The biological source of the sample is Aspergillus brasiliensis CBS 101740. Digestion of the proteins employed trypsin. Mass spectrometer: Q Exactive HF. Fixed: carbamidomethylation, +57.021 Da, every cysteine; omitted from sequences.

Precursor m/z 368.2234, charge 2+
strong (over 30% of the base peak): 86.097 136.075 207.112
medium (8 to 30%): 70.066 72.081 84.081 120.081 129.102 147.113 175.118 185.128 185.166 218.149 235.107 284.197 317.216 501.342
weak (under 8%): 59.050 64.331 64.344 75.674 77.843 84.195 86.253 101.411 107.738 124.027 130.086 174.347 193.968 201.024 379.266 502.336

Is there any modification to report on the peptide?
No, there is none to report.

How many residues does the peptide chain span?
The peptide has 7 residues.

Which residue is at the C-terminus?
It is lysine (K).

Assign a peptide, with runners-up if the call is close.
AYALVAK (90%)

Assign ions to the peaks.
V immonium 72.081, K-NH3 immonium 84.081, L/I immonium 86.097, y1-H2O 129.102, y1-NH3 130.086, Y immonium 136.075, y1 147.113, internal-AL 185.128, a2 207.112, y2 218.149, b2 235.107, internal-ALV 284.197, y3 317.216, y5 501.342

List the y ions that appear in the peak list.
y1, y2, y3 and y5.

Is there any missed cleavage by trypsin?
No, none.

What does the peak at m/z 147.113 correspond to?
Peak at m/z 147.113, assigned y1: the last residue (K), charge 1+.

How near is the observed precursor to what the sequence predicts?
By calculation the m/z is 368.2236, which means an error of -0.6 ppm.